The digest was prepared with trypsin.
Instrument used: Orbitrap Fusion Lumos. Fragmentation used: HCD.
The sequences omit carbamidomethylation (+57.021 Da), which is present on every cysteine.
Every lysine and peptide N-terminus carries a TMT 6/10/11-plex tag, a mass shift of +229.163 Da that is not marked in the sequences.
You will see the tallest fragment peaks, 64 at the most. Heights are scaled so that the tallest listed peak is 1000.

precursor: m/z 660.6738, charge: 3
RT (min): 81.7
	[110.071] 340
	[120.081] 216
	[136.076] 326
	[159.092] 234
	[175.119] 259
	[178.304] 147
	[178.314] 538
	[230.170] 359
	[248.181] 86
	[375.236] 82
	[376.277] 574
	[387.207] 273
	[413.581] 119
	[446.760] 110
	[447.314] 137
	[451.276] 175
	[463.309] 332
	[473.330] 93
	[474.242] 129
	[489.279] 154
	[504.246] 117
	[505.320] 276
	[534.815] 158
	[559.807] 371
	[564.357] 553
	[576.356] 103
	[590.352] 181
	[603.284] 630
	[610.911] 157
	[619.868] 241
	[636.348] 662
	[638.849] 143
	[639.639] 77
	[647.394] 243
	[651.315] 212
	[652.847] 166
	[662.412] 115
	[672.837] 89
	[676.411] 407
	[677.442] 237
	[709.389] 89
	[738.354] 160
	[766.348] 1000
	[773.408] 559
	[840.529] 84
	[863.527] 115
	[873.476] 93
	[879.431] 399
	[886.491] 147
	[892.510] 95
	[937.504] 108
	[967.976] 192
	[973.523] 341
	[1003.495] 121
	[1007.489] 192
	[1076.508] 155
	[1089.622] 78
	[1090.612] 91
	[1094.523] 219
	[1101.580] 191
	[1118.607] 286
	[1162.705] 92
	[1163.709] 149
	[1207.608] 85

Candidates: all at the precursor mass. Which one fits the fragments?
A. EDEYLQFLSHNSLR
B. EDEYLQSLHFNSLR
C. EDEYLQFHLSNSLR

B - EDEYLQSLHFNSLR. A count of matched b and y ions gives 10 for A, 17 for B and 10 for C.

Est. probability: 99%
Marked peaks: 110.071 immonium H, 120.081 immonium F, 136.076 immonium Y, 175.119 y1, 230.170 intact tag, 375.236 y3, 387.207 y6++, 474.242 b2, 489.279 y4, 603.284 b3, 636.348 y5, 672.837 b9++, 738.354 a4, 766.348 b4, 773.408 y6, 879.431 b5, 886.491 y7, 973.523 y8, 1007.489 b6, 1076.508 b7-H2O, 1094.523 b7, 1101.580 y9, 1207.608 b8